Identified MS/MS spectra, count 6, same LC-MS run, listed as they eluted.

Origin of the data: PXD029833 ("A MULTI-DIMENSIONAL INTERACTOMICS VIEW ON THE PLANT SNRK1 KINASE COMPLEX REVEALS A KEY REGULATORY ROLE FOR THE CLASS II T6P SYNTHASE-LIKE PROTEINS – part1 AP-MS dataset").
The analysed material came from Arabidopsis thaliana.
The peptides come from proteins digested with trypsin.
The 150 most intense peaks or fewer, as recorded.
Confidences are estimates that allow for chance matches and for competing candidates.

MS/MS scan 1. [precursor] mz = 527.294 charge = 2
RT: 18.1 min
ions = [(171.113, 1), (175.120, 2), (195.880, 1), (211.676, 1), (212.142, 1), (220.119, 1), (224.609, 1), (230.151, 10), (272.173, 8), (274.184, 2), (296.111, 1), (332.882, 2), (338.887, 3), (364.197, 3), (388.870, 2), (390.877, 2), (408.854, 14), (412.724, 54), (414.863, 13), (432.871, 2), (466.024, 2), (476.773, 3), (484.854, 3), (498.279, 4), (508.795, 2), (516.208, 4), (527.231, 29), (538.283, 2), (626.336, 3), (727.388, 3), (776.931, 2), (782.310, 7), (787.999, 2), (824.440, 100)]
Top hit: TKPTQHSVR, 99%
Modified residues: none
Measured neutral mass: 1052.573 Da
Identified fragments: y1 at 175.12; y4 at 498.28; y5 at 626.34; y6 at 727.39; y6^2 at 364.20; y7 at 824.44; y7^2 at 412.72; y8^2 at 476.77; b2 at 230.15; b2-18 at 212.14

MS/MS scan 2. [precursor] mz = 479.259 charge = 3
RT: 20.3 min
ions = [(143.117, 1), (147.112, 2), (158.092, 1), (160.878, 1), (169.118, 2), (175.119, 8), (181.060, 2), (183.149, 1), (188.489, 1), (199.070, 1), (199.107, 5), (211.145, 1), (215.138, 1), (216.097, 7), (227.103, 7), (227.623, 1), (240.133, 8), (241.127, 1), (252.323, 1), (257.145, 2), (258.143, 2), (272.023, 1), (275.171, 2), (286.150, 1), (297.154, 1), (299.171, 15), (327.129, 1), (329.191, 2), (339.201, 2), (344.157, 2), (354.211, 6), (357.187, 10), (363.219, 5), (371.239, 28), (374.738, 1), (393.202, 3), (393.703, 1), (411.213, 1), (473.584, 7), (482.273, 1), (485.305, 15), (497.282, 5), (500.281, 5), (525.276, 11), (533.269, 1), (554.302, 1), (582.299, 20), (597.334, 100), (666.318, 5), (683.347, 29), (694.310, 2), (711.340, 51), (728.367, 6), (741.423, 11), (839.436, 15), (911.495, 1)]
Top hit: REAPAGEKPEPVR, 99%
Modified residues: none
Measured neutral mass: 1434.755 Da
Identified fragments: y1 at 175.12; y3 at 371.24; y4 at 500.28; y5 at 597.33; y5^2 at 299.17; y6^2 at 363.22; y8 at 911.50; b2 at 286.15; b3 at 357.19; b4^2 at 227.62; b5 at 525.28; b6 at 582.30; b7 at 711.34; b8 at 839.44; b10^2 at 533.27; y1-17 at 158.09; y3-17 at 354.21; y4-18 at 482.27; b7-17 at 694.31; b8-18^2 at 411.21; a3 at 329.19; a5 at 497.28; a6 at 554.30; a7 at 683.35; parent-17^3 at 473.58; internal-PE-28 at 199.11; internal-PE at 227.10; internal-APA at 240.13; internal-EK at 258.14; internal-APAG at 297.15

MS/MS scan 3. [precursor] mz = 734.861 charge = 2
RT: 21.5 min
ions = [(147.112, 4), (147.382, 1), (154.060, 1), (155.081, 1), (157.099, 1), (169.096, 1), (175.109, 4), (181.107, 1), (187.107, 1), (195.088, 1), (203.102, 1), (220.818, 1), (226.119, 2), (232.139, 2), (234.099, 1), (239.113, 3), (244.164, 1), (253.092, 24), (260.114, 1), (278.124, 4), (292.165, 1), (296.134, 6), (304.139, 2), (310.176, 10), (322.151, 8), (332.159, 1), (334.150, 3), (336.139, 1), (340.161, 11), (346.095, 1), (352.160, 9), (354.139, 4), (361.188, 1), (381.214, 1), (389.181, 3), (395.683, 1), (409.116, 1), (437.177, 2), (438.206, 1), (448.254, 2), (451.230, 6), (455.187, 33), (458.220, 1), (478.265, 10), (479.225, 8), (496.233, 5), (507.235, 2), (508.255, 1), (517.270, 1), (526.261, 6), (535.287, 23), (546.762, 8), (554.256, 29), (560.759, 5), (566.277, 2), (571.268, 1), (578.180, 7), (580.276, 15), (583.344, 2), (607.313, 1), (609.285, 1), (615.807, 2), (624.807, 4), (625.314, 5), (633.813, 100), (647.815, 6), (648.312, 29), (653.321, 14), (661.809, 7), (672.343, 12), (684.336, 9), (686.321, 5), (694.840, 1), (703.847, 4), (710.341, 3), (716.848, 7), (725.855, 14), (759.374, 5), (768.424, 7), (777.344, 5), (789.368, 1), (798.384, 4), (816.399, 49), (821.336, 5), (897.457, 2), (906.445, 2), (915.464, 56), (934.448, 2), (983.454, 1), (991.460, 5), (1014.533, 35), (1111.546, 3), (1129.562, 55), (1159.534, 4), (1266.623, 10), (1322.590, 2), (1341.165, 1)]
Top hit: TTHDVVGSHGPAYK, 99%
Modified residues: none
Measured neutral mass: 1467.707 Da
Identified fragments: y1 at 147.11; y2 at 310.18; y3 at 381.21; y4 at 478.27; y5 at 535.29; y6 at 672.34; y7 at 759.37; y8 at 816.40; y9 at 915.46; y10 at 1014.53; y11 at 1129.56; y12 at 1266.62; y12^2 at 633.81; y13^2 at 684.34; b2 at 203.10; b3 at 340.16; b4 at 455.19; b5 at 554.26; b6 at 653.32; b7 at 710.34; b10 at 991.46; b10^2 at 496.23; b12 at 1159.53; b12^2 at 580.28; b13^2 at 661.81; y2-18 at 292.17; y8-18 at 798.38; y9-18 at 897.46; y11-18 at 1111.55; y12-18^2 at 624.81; b3-18 at 322.15; b4-18 at 437.18; b12-18^2 at 571.27; a2 at 175.11; a5 at 526.26; parent-18^2 at 725.86; internal-GP at 155.08; internal-PA at 169.10; internal-HG at 195.09; internal-GPA at 226.12; internal-TH at 239.11; internal-HD at 253.09; internal-PAY at 332.16; internal-HDV at 352.16; internal-THD at 354.14; internal-GPAY at 389.18; internal-HDVV at 451.23; y12-18^2 13C at 625.31

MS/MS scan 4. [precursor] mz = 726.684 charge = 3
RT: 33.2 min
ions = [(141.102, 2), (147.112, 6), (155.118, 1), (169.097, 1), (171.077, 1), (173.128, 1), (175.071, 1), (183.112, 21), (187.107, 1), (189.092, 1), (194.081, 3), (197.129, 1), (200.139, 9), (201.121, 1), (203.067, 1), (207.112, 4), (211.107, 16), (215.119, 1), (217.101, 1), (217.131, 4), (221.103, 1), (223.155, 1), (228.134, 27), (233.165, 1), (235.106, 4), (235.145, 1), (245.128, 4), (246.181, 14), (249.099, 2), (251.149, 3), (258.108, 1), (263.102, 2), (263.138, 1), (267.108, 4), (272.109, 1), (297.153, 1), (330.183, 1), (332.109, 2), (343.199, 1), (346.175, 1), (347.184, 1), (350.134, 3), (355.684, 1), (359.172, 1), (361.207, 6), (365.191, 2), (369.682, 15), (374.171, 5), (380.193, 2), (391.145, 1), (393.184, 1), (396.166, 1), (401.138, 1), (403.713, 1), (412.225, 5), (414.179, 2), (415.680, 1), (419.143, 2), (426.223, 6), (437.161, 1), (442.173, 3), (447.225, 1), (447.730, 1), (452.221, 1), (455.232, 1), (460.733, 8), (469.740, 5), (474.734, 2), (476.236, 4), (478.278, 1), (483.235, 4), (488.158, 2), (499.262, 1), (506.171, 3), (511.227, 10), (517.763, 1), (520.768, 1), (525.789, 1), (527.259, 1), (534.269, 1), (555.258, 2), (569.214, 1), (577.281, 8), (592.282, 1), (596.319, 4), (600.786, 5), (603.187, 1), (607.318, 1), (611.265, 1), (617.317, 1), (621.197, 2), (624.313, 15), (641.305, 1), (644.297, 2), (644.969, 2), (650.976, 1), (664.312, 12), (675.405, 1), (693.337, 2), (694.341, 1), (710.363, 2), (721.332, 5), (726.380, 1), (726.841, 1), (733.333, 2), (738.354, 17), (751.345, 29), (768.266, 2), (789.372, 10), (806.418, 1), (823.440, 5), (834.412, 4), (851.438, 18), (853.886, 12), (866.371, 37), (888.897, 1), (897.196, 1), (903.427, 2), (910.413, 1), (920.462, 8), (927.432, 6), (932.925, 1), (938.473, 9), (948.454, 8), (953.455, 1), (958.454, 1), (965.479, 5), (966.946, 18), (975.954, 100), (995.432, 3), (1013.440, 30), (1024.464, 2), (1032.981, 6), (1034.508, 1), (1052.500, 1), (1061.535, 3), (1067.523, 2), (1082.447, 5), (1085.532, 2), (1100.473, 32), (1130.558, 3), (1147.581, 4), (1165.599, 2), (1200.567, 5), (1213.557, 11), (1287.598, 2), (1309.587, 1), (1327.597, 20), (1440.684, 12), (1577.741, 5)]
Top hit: LNPFEHLNLSFDSSTDDVK, 99%
Modified residues: none
Measured neutral mass: 2177.030 Da
Identified fragments: y1 at 147.11; y2 at 246.18; y3 at 361.21; y4 at 476.24; y5 at 577.28; y6 at 664.31; y7 at 751.35; y8 at 866.37; y9 at 1013.44; y10 at 1100.47; y11 at 1213.56; y12 at 1327.60; y13 at 1440.68; y14 at 1577.74; y14^2 at 789.37; y15^2 at 853.89; y16^2 at 927.43; y17^2 at 975.95; y17^3 at 650.98; y18^2 at 1032.98; b2 at 228.13; b6 at 738.35; b6^2 at 369.68; b7 at 851.44; b7^2 at 426.22; b8 at 965.48; b10 at 1165.60; y3-18 at 343.20; y7-18 at 733.33; y9-18 at 995.43; y12-18 at 1309.59; y18-17^2 at 1024.46; b2-17 at 211.11; b4-17 at 455.23; b6-17 at 721.33; b7-17 at 834.41; b8-17 at 948.45; b8-17^2 at 474.73; b9-17 at 1061.54; b10-18 at 1147.58; a2 at 200.14; a6 at 710.36; a7 at 823.44; internal-SS at 175.07; internal-DS at 203.07; internal-SF-28 at 207.11; internal-PF-28 at 217.13; internal-HL-28 at 223.16; internal-SF at 235.11; internal-PF at 245.13; internal-EH-18 at 249.10; internal-HL at 251.15; internal-FD at 263.10; internal-EH at 267.11; internal-TDD at 332.11; internal-SFD at 350.13; internal-NPF at 359.17; internal-HLN at 365.19; internal-PFE at 374.17; internal-EHL at 380.19; internal-DSST at 391.15; internal-FEH-18 at 396.17; internal-FEH at 414.18; internal-HLNL at 478.28; internal-PFEH at 511.23; internal-FEHL at 527.26; internal-PFEHL at 624.31

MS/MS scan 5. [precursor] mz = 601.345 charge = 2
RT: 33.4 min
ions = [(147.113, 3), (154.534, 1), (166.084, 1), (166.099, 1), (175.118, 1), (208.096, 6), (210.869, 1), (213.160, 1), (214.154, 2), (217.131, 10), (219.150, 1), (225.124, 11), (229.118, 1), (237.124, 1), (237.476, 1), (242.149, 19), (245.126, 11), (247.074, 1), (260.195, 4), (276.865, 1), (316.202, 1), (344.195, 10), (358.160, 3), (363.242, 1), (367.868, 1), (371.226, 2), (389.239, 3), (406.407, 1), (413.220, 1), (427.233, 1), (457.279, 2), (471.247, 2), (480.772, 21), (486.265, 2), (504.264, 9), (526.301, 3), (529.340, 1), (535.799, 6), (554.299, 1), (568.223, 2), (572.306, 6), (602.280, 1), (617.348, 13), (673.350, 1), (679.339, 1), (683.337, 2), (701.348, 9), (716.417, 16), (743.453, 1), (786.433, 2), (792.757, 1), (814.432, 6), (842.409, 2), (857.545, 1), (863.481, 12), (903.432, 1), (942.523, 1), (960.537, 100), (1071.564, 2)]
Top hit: IQPFVLDELK, 99%
Modified residues: none
Measured neutral mass: 1200.675 Da
Identified fragments: y1 at 147.11; y2 at 260.20; y3 at 389.24; y4 at 504.26; y5 at 617.35; y6 at 716.42; y7 at 863.48; y8 at 960.54; y8^2 at 480.77; b2 at 242.15; b4 at 486.27; y3-18 at 371.23; y8-18 at 942.52; y9-17 at 1071.56; y9-18^2 at 535.80; b2-17 at 225.12; a2 at 214.15; internal-VL at 213.16; internal-PF-28 at 217.13; internal-LD at 229.12; internal-PF at 245.13; internal-PFV at 344.20; internal-LDE at 358.16; internal-PFVL at 457.28; internal-LDEL at 471.25; internal-PFVLD at 572.31; internal-PFVLDE at 701.35

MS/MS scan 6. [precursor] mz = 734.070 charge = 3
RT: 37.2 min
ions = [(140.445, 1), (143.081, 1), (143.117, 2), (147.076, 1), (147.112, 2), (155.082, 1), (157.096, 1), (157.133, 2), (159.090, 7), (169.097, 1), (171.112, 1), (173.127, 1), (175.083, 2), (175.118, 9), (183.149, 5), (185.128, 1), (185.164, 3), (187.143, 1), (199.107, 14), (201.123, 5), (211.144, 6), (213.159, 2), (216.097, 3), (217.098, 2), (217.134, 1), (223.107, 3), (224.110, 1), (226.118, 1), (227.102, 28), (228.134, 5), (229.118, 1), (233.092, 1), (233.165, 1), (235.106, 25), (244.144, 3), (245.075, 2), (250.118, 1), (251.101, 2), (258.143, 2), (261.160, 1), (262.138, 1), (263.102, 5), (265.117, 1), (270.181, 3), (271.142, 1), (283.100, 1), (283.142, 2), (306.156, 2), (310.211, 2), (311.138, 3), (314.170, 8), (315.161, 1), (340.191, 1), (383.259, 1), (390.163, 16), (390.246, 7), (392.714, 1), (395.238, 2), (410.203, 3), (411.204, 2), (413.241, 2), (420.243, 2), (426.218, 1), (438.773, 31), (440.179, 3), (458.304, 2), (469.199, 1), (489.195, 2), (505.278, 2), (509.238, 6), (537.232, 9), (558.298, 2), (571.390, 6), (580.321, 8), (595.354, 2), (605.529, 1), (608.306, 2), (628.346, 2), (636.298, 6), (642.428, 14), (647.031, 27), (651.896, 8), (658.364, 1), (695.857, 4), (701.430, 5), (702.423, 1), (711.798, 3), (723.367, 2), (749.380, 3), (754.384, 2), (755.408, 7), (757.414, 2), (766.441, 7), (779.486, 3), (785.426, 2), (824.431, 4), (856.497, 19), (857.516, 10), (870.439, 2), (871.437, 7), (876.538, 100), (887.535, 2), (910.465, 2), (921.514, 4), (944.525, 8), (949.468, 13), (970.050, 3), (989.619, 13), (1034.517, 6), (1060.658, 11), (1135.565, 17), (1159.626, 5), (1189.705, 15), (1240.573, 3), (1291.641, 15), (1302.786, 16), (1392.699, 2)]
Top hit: DFPEYFVLEAIPHAIAIVR, 90%
Modified residues: none
Measured neutral mass: 2199.188 Da
Identified fragments: y1 at 175.12; y4 at 458.30; y5 at 571.39; y6 at 642.43; y7 at 779.49; y7^2 at 390.25; y8 at 876.54; y8^2 at 438.77; y9 at 989.62; y10 at 1060.66; y11 at 1189.71; y11^2 at 595.35; y12 at 1302.79; y12^2 at 651.90; y13^2 at 701.43; y15^2 at 856.50; b2 at 263.10; b4 at 489.20; a2 at 235.11; internal-AI-28 at 157.13; internal-IP-28 at 183.15; internal-AI at 185.13; internal-VL-28 at 185.16; internal-PE-28 at 199.11; internal-IP at 211.14; internal-VL at 213.16; internal-PE at 227.10; internal-YF-28 at 283.14; internal-PHA at 306.16; internal-YF at 311.14; internal-LEA at 314.17; internal-PEY at 390.16; internal-YFV at 410.20; internal-VLEA at 413.24; internal-EYF at 440.18; internal-FPEY at 537.23; internal-PEYFV at 636.30; internal-PEYFVL at 749.38; internal-YFV 13C at 411.20